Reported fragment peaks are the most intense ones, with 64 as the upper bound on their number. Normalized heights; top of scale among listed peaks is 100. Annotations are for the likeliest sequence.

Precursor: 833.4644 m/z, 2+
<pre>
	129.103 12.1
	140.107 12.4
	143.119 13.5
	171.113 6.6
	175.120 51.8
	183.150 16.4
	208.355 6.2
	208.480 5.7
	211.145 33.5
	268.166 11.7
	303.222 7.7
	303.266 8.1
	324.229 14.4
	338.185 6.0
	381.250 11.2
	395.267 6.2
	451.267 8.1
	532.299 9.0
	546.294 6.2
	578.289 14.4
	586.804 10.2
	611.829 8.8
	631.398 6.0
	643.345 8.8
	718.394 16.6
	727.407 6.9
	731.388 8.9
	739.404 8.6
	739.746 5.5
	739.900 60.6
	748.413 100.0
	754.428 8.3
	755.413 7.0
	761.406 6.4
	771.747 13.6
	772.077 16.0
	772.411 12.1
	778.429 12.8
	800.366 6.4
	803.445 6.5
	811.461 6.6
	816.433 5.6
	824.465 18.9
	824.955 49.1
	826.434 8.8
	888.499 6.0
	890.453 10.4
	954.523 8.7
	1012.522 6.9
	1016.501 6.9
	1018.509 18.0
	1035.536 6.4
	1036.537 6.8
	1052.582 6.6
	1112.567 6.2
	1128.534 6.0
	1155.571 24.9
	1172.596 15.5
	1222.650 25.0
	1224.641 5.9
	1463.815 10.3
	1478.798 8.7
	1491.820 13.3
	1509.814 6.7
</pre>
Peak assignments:
mz,ion
175.120,y1
338.185,y2
451.267,y3
778.429,y6
1035.536,y8
1172.596,y9
586.804,y9^2+
643.345,y10^2+
748.413,y12^2+
171.113,b2
268.166,b3
381.250,b4
631.398,b6
888.499,b8
1491.820,b13
761.406,y6-NH3
890.453,y7-NH3
1018.509,y8-NH3
1155.571,y9-NH3
578.289,y9-NH3^2+
1478.798,y12-NH3
739.404,y12-H2O^2+
739.900,y12-NH3^2+
143.119,a2
1463.815,a13
824.465,precursor-H2O^2+
824.955,precursor-NH3^2+
183.150,internal PL-CO
211.145,internal PL
324.229,internal PLI
718.394,internal PLIHQE
1036.537,y8 isotope
Sequence: AVPLIHQEGNRLYR (confident, 99%)
Modified residues: none; Calculated mass: 1664.9111 Da; Matched intensity: 69%; Backbone bonds with an ion: 9 of 13; Protein: AH receptor-interacting protein (AIP, O00170); Species: Homo sapiens; Order not fixed by the main ion series: A1-V2, Q7-E8, G9-R11

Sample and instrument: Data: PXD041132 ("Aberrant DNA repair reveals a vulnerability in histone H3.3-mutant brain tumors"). Sample species: Homo sapiens. Sample conditions: strain: U2OS; material: cells (histone gel bands from total extract). The peptides come from proteins digested with trypsin. The fragmentation method was HCD, and the measurements were made on Q Exactive HF.